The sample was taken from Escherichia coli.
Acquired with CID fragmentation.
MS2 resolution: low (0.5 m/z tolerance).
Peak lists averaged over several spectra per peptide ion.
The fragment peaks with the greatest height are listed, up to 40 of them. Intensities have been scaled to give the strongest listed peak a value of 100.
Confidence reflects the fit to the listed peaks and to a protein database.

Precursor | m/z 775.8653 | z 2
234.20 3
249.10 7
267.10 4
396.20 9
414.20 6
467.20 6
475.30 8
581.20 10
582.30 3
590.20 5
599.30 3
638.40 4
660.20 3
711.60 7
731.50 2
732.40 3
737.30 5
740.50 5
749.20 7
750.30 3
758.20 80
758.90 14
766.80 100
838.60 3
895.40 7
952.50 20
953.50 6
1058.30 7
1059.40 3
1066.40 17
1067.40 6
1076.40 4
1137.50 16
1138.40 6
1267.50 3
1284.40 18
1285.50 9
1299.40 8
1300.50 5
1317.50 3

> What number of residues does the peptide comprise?
14 residues.

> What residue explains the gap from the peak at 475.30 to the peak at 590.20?
The difference is 114.90, which corresponds to aspartate (D), residue mass 115.03.

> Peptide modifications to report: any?
Negative.

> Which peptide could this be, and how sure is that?
EHFANGGTFDQISK
Match probability: 0.99
Also possible: none

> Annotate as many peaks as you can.
y2 = 234.20; b2-H2O = 249.10; b2 = 267.10; b3-H2O = 396.20; b3 = 414.20; b4-H2O = 467.20; y4 = 475.30; b5-H2O = 581.20; y5 = 590.20; b5 = 599.30; b6-H2O = 638.40; y6 = 737.30; precursor-H2O(2+) = 766.80; y8 = 895.40; y9 = 952.50; y9 isotope = 953.50; b10-H2O = 1058.30; y10 = 1066.40; y10 isotope = 1067.40; b10 = 1076.40; y11 = 1137.50; y11 isotope = 1138.40; y12-NH3 = 1267.50; y12 = 1284.40; y12 isotope = 1285.50; b12-H2O = 1299.40; b12 = 1317.50